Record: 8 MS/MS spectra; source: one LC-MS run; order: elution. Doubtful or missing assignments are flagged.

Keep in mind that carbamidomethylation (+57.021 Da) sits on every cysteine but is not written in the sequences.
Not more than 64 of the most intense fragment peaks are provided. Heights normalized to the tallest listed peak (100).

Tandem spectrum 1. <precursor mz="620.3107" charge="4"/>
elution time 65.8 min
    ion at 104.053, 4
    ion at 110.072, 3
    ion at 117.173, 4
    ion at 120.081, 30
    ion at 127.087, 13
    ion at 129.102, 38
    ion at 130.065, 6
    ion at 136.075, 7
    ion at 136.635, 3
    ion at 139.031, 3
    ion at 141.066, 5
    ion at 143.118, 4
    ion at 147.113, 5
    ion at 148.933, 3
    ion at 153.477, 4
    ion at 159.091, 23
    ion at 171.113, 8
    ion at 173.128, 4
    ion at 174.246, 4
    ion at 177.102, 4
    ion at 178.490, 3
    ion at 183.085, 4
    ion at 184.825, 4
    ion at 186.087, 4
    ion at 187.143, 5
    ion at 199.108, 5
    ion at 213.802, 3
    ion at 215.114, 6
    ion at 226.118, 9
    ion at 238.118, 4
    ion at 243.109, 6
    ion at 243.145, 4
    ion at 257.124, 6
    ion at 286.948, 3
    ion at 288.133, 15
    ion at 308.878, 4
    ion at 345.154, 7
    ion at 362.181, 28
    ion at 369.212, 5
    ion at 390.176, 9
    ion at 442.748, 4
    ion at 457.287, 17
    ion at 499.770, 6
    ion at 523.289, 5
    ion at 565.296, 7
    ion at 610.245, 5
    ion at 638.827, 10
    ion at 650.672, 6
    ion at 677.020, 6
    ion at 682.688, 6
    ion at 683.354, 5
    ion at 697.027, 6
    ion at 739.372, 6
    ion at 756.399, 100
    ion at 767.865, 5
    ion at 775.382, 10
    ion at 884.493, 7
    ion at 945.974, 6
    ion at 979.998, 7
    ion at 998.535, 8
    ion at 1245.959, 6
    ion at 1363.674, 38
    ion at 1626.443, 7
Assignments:
* 147.113 = y(1) +K
* 457.287 = y(4) +GRP
* 756.399 = y(7) +PSD
* 884.493 = y(8) +K
* 442.748 = y(8) 2+
* 998.535 = y(9) +N
* 499.770 = y(9) 2+
* 565.296 = y(10) 2+ +M
* 638.827 = y(11) 2+ +F
* 1363.674 = y(12) +S
* 775.382 = y(13) 2+ +W
* 186.087 = b(3) +GGA
* 243.109 = b(4) +G
* 390.176 = b(5) +F
* 129.102 = y(1)-H2O
* 739.372 = y(7)-NH3
* 215.114 = a(4)
* 362.181 = a(5)
* 171.113 = int. GL
* 199.108 = int. PT
* 243.145 = int. NK
* 369.212 = int. PTGL
* 104.053 = M immonium
* 120.081 = F immonium
* 143.118 = K(ac) immonium
* 159.091 = W immonium
Suggested sequence: GGAGFPTGLK[+42.0106]WSFMNKPSDGRPK at M+1 [99%]
Protein match: NADH dehydrogenase [ubiquinone] flavoprotein 1, mitochondrial (Ndufv1, Q91YT0)
Neutral mass: 2477.214 Da (M+1 peak)

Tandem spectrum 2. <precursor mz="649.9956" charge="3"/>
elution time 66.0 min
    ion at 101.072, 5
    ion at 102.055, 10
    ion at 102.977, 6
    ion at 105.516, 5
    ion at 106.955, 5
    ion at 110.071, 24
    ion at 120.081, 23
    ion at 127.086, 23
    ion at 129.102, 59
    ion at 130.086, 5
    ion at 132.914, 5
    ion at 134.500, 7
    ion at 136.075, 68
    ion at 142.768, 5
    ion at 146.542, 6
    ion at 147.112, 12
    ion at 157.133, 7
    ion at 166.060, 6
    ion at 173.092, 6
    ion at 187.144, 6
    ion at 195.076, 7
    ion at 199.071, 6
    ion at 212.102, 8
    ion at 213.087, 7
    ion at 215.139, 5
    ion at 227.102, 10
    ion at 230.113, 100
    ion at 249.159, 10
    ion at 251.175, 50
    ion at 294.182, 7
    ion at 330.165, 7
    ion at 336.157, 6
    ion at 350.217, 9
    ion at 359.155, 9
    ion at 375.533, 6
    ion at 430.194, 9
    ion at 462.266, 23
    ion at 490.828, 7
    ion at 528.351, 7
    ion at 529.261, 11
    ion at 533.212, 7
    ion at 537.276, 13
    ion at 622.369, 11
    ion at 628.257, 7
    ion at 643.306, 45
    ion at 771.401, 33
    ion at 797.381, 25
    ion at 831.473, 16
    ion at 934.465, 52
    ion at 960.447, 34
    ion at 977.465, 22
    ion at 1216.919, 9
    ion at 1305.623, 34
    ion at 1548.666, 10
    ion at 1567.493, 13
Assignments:
* 147.112 = y(1) +K
* 294.182 = y(2) +F
* 643.306 = y(5) +SDF
* 230.113 = b(2) +TQ
* 359.155 = b(3) +E
* 430.194 = b(4) +A
* 529.261 = b(5) +V
* 129.102 = y(1)-H2O
* 130.086 = y(1)-NH3
* 212.102 = b(2)-H2O
* 213.087 = b(2)-NH3
* 330.165 = int. SEL
* 101.072 = Q immonium
* 102.055 = E immonium
* 120.081 = F immonium
* 136.075 = Y immonium
Suggested sequence: TQEAVSELIYK[+42.0106]SDFFK at M+1 [90%]
Protein match: Nebulin (Neb, A0A571BF58)
Neutral mass: 1946.965 Da (M+1 peak)

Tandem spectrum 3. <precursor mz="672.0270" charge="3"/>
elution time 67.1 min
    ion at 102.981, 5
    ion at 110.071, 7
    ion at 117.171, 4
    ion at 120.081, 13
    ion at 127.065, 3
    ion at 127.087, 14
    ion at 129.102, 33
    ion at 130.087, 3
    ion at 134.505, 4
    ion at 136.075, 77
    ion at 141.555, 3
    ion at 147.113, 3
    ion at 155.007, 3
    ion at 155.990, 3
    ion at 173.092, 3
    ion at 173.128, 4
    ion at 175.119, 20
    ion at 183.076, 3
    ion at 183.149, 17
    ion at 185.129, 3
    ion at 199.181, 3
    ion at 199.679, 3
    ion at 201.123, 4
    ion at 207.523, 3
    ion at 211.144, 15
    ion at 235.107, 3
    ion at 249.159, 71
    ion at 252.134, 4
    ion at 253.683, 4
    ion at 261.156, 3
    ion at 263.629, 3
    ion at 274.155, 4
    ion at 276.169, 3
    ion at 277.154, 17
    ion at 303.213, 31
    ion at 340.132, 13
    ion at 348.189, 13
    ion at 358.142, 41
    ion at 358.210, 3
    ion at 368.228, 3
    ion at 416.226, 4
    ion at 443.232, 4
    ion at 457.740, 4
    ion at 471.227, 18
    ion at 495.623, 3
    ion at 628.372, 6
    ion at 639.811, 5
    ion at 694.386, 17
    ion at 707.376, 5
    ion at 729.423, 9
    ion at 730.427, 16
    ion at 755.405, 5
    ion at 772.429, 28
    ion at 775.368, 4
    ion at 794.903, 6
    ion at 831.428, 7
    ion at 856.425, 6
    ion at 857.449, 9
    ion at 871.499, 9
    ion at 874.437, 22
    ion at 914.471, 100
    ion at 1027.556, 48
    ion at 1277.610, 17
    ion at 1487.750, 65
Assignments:
* 175.119 = y(1) +R
* 303.213 = y(2) +K
* 694.386 = y(5) +YLD
* 857.449 = y(6) +Y
* 914.471 = y(7) +G
* 457.740 = y(7) 2+
* 1027.556 = y(8) +I
* 368.228 = b(3) +VPK[+43.0058]
* 874.437 = b(9)
* 416.226 = int. PK[+43.0058]F
* 120.081 = F immonium
* 136.075 = Y immonium
Suggested sequence: VPK[+43.0058]FSGGSAIIGYYLDKR [20%] / [+43.0058]-VPKFSGGSAIIGYYLDKR [20%]
Same sequence; the site is what is uncertain.
Neutral mass: 2013.059 Da

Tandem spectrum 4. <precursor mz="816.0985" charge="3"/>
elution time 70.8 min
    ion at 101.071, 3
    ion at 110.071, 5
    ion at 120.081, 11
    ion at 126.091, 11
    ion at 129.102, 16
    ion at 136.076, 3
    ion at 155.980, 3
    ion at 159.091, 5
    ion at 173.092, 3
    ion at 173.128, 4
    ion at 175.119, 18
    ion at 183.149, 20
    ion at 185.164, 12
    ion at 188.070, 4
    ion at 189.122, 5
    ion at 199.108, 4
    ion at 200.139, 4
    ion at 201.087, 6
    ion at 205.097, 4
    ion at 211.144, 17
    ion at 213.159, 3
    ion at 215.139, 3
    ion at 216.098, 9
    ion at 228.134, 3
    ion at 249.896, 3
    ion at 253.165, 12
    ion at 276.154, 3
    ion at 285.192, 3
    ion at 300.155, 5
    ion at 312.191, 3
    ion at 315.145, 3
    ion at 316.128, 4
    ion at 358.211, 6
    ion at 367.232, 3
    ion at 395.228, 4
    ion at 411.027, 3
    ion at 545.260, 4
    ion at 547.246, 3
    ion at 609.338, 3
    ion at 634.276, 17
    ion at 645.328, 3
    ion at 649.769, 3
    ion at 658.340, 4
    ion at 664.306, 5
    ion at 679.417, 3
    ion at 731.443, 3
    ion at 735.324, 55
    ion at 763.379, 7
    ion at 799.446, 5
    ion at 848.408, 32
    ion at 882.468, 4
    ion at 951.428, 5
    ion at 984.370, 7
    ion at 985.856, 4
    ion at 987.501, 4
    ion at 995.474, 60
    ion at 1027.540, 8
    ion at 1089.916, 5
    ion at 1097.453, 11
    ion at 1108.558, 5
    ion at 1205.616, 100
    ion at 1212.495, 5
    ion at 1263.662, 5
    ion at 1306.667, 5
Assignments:
* 175.119 = y(1) +R
* 547.246 = y(4) +QED
* 634.276 = y(5) +S
* 735.324 = y(6) +T
* 848.408 = y(7) +L
* 995.474 = y(8) +F
* 1108.558 = y(9) +L
* 1205.616 = y(10) +P
* 1306.667 = y(11) +T
* 201.087 = b(2) +EA
* 300.155 = b(3) +V
* 799.446 = b(15) 2+
* 645.328 = y(11)-NH3 2+
* 395.228 = b(4)-H2O
* 173.092 = a(2)
* 183.149 = int. PL-CO
* 185.164 = int. VL-CO
* 199.108 = int. TP
* 211.144 = int. PL
* 213.159 = int. VL
* 215.139 = int. IT
* 216.098 = int. SQ
* 312.191 = int. ITP
* 358.211 = int. PLF
* 101.071 = Q immonium
* 120.081 = F immonium
* 126.091 = K(ac)-NH3 immonium
Suggested sequence: EAVLK[+42.0106]LSDAGITPLFLTSQEDR at M+1 [99%]
Protein match: Collagen alpha-3(VI) chain (Col6a3, E9PWQ3)
Neutral mass: 2445.274 Da (M+1 peak)

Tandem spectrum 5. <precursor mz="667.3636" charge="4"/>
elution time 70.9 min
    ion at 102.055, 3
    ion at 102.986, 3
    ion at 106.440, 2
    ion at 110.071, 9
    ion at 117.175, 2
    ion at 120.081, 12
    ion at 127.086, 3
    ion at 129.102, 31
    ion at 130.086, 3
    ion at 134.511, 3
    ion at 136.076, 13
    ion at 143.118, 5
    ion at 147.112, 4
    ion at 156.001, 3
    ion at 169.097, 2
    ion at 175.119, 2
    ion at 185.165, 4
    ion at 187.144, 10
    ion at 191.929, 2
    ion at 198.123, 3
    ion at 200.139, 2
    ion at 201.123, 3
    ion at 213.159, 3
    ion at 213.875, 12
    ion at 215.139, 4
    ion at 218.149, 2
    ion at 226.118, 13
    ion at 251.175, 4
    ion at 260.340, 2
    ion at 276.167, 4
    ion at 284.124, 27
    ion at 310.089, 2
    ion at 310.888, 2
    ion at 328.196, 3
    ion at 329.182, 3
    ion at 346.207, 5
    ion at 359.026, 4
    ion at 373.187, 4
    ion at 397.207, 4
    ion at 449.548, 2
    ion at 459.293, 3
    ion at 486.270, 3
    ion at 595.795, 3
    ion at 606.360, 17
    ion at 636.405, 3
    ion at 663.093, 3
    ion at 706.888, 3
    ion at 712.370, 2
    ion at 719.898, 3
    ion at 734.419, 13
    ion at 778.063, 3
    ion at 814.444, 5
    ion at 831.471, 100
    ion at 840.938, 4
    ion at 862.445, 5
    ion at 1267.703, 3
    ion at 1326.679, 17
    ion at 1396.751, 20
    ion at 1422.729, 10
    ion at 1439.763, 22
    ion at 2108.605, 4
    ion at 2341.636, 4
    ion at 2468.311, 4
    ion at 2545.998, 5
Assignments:
* 147.112 = y(1) +K
* 218.149 = y(2) +A
* 346.207 = y(3) +Q
* 459.293 = y(4) +I
* 606.360 = y(5) +F
* 734.419 = y(6) +Q
* 831.471 = y(7) +P
* 200.139 = b(2) +AK
* 1326.679 = b(11)
* 1439.763 = b(12) +L
* 129.102 = y(1)-H2O
* 130.086 = y(1)-NH3
* 201.123 = y(2)-NH3
* 328.196 = y(3)-H2O
* 329.182 = y(3)-NH3
* 814.444 = y(7)-NH3
* 120.081 = b(3)-H2O 2+
* 1422.729 = b(12)-NH3
* 169.097 = int. PA
* 198.123 = int. PQ-CO
* 226.118 = int. PQ
* 284.124 = int. PAD
* 373.187 = int. PQF
* 397.207 = int. N[+0.9840]LPA
* 486.270 = int. LPQF
* 102.055 = E immonium
* 110.071 = H immonium
* 136.076 = Y immonium
* 143.118 = K(ac) immonium
Suggested sequence: AKGEEILHK[+42.0106]YN[+0.9840]LPADLPQFIQAK [50%] / AKGEEILHK[+42.0106]YNLPADLPQFIQAK at M+1 [25%] / AK[+42.0106]GEEILHKYNLPADLPQFIQAK at M+1 [15%]
Protein match: Nebulin (Neb, A0A571BF58)
Neutral mass: 2665.425 Da

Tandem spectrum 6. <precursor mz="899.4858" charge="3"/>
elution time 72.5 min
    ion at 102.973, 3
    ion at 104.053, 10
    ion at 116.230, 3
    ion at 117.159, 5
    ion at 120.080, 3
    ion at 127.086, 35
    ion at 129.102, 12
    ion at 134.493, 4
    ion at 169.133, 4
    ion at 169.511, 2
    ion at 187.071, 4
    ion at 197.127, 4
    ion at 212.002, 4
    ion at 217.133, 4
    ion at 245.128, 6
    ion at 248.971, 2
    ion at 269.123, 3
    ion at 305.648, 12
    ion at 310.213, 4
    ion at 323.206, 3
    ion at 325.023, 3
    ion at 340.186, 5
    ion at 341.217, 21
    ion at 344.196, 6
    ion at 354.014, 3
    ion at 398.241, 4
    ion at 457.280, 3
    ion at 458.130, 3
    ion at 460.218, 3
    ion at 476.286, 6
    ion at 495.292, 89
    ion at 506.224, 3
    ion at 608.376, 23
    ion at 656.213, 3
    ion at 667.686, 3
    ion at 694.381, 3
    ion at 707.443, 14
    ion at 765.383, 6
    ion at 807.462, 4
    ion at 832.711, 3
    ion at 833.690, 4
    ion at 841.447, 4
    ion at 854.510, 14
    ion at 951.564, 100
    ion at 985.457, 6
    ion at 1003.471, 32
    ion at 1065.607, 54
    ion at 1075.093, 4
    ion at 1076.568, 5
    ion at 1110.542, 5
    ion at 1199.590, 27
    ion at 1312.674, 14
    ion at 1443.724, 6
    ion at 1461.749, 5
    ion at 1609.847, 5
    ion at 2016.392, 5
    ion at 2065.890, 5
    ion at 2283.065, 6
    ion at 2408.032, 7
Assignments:
* 341.217 = y(3) +PPK
* 398.241 = y(4) +G
* 495.292 = y(5) +P
* 608.376 = y(6) +L
* 707.443 = y(7) +V
* 854.510 = y(8) +F
* 951.564 = y(9) +P
* 476.286 = y(9) 2+
* 1065.607 = y(10) +N
* 506.224 = b(5)
* 1003.471 = b(10)
* 1199.590 = b(12) +PV
* 1312.674 = b(13) +L
* 129.102 = y(1)-H2O
* 323.206 = y(3)-H2O
* 985.457 = b(10)-H2O
* 169.133 = int. PV-CO
* 187.071 = int. GE
* 197.127 = int. PV
* 217.133 = int. PF-CO
* 245.128 = int. PF
* 310.213 = int. PVL
* 340.186 = int. EPL
* 344.196 = int. PFV
* 457.280 = int. PFVL
* 104.053 = M immonium
* 120.080 = F immonium
Suggested sequence: YGVGEPLESAPVLM[+15.9949]K[+42.0106]NPFVLPGPPK at M+2 [90%]
Protein match: Titin (Ttn, A2ASS6)
Neutral mass: 2695.436 Da (M+2 peak)

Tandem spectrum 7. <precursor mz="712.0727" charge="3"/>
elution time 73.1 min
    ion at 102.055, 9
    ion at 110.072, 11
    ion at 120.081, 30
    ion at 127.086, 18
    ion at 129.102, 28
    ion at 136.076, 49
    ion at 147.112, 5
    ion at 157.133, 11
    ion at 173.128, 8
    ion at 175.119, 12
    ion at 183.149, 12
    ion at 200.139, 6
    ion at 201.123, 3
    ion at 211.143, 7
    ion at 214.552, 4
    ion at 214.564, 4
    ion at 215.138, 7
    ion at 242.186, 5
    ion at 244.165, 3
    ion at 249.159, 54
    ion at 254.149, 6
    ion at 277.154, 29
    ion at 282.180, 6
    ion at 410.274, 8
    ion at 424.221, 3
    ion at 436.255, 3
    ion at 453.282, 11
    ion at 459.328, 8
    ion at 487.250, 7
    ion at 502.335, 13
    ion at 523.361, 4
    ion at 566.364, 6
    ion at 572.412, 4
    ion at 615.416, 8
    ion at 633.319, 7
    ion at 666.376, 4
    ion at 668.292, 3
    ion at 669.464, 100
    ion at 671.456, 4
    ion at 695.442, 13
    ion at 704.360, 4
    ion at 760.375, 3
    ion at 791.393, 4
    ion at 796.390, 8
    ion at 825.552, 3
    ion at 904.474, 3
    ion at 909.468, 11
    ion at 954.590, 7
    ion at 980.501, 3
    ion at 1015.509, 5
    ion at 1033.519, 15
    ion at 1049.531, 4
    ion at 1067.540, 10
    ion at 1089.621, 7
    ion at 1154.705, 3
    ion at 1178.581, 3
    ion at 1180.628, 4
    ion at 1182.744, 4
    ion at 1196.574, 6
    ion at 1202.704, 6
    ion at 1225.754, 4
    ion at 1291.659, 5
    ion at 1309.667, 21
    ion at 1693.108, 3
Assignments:
* 147.112 = y(1) +K
* 502.335 = y(4) +AK[+43.0058]L
* 615.416 = y(5) +L
* 825.552 = y(7) +IP
* 954.590 = y(8) +E
* 1154.705 = y(10) +SL
* 1225.754 = y(11) +A
* 277.154 = b(2) +IY
* 424.221 = b(3) +F
* 668.292 = b(5) +ED
* 796.390 = b(6) +K
* 909.468 = b(7) +I
* 980.501 = b(8) +A
* 1067.540 = b(9) +S
* 1180.628 = b(10) +L
* 1309.667 = b(11) +E
* 129.102 = y(1)-H2O
* 242.186 = y(2)-H2O
* 695.442 = y(6)-NH3
* 1049.531 = b(9)-H2O
* 1291.659 = b(11)-H2O
* 249.159 = a(2)
* 173.128 = int. SL-CO
* 183.149 = int. IP-CO
* 201.123 = int. SL
* 211.143 = int. IP
* 282.180 = int. PLA
* 453.282 = int. PLAK[+43.0058]
* 566.364 = int. PLAK[+43.0058]L
* 102.055 = E immonium
* 120.081 = F immonium
* 136.076 = Y immonium
Suggested sequence: IYFEDKIASLEIPLAK[+43.0058]LK [70%]
Neutral mass: 2133.196 Da

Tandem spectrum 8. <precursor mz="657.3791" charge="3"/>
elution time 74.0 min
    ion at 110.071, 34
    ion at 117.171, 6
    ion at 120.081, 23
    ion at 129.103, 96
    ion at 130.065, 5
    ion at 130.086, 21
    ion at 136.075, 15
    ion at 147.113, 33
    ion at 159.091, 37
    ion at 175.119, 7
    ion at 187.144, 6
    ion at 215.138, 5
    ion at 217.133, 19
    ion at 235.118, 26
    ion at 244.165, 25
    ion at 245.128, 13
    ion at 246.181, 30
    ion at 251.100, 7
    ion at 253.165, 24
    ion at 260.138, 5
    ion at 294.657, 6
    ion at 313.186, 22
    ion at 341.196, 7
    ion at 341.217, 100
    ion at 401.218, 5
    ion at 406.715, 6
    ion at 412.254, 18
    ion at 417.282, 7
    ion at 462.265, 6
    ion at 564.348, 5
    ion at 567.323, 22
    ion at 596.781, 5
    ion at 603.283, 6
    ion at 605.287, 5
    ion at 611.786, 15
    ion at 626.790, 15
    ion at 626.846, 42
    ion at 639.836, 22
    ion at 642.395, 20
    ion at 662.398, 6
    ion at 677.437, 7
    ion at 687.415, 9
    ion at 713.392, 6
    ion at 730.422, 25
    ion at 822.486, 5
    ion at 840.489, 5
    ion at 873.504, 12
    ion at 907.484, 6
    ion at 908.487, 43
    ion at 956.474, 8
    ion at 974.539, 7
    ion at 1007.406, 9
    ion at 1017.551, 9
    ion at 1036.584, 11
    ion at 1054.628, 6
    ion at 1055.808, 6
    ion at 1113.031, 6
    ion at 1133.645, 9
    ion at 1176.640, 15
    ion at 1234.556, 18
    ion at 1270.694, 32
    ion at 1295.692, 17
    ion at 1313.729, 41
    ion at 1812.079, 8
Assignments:
* 147.113 = y(1) +K
* 244.165 = y(2) +P
* 341.217 = y(3) +P
* 412.254 = y(4) +A
* 642.395 = b(6)
* 840.489 = b(8) +PT
* 1054.628 = b(10) +LT
* 129.103 = y(1)-H2O
* 130.086 = y(1)-NH3
* 313.186 = b(6)-NH3 2+
* 822.486 = b(8)-H2O
* 401.218 = int. LTW
* 120.081 = F immonium
* 159.091 = W immonium
Suggested sequence: IKGVPFPTLTWFK[+42.0106]APPK at M+1 [90%]
Protein match: Titin (Ttn, A2ASS6)
Neutral mass: 1969.115 Da (M+1 peak)

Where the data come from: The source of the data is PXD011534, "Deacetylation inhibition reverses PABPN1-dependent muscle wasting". Species: Mus musculus. Conditions of this sample: genotype: PABPN1 knockdown (shRNA); extract: acetyl-lysine peptide enrichment. Peptides were produced with trypsin as the protease. Instrument of acquisition: Q Exactive.